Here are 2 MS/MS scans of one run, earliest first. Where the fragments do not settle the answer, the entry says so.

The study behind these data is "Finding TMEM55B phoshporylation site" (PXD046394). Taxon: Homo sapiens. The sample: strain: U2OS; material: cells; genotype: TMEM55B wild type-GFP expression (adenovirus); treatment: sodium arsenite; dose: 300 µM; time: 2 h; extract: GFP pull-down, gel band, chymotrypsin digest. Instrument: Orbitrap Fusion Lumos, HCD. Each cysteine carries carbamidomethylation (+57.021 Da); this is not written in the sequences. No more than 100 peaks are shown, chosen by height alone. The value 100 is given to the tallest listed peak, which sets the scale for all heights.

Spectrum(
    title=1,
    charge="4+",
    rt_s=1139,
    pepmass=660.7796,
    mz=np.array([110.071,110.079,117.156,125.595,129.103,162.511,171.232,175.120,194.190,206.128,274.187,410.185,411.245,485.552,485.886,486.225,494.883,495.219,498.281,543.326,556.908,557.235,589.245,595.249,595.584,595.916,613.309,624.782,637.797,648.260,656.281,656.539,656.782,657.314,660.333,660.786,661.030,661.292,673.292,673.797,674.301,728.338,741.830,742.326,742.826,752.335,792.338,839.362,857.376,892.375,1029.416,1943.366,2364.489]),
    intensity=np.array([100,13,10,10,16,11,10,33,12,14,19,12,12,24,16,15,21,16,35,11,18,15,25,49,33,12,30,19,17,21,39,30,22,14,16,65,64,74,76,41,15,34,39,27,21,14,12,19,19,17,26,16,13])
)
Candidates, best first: {"ERELEECQRN(deam)HEGDEDDSHVR": 0.90, "ERELEECQ(deam)RNHEGDEDDSHVR": 0.05}
Fragment assignments, assuming the first: [(175.120, "y1"), (274.187, "y2"), (411.245, "y3"), (206.128, "y3^2+"), (498.281, "y4"), (613.309, "y5"), (728.338, "y6"), (857.376, "y7"), (1029.416, "y9"), (648.260, "y11^2+"), (557.235, "y18^4+"), (657.314, "b5"), (673.292, "b10^2+"), (741.830, "b11^2+"), (494.883, "b11^3+"), (556.908, "b13^3+"), (892.375, "b14^2+"), (595.249, "b14^3+"), (839.362, "y7-H2O"), (656.281, "p-H2O^4+"), (110.071, "Imm-H"), (495.219, "b11^3+ M+1"), (595.584, "b14^3+ M+1"), (595.916, "b14^3+ M+2"), (673.797, "b10^2+ M+1"), (674.301, "b10^2+ M+2"), (742.326, "b11^2+ M+1"), (742.826, "b11^2+ M+2")]

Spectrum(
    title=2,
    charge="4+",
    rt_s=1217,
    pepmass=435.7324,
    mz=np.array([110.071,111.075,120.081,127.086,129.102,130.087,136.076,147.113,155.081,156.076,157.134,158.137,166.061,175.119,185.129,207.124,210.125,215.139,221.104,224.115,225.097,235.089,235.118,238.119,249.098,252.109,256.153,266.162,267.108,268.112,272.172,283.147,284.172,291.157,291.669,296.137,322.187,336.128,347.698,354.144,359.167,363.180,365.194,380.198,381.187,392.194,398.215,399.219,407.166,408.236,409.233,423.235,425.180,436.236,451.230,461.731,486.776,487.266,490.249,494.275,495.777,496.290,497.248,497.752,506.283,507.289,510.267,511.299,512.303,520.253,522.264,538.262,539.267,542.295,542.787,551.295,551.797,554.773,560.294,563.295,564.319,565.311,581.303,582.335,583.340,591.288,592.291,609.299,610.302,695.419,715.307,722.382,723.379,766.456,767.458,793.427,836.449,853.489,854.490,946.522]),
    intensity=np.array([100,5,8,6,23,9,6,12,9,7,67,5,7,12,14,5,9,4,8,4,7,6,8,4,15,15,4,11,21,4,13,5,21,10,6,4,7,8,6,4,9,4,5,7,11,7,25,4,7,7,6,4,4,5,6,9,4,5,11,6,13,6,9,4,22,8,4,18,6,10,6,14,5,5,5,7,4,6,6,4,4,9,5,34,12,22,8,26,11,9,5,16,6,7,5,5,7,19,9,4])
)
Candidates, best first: {"GT(-h2o)PGPPPAHGAALQPHPR": 0.65}
Fragment assignments: [(175.119, "y1"), (272.172, "y2"), (409.233, "y3"), (506.283, "y4"), (946.522, "y9"), (542.295, "y10^2+"), (238.119, "b3"), (392.194, "b5"), (461.731, "b11^2+"), (497.248, "b12^2+"), (490.249, "b16^3+"), (609.299, "b14-NH3^2+"), (210.125, "a3"), (363.180, "internal QPH"), (110.071, "Imm-H"), (111.075, "Imm-H M+1"), (497.752, "b12^2+ M+1"), (507.289, "y4 M+1")]